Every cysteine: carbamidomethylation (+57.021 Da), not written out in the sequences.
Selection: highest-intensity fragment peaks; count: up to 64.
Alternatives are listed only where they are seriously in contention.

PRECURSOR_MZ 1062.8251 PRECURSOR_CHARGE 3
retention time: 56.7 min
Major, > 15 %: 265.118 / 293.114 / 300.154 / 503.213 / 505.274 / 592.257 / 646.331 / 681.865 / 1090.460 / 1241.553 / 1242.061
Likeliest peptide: EYIDALPSGSFVAISHFFDPEDEDSATAR [0.60]; none of these [0.40]
Assignments:
y10	1090.460
y23 2+	1241.553
y5	505.274
b4-H2O	503.213
a2	265.118
IDA internal	300.154
b2	293.114
b5	592.257

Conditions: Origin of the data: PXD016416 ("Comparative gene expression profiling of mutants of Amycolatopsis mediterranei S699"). Organism(s): Amycolatopsis mediterranei S699. Sample details: material: cells. Protease for the digest: trypsin. The experiment used Q Exactive as its mass spectrometer.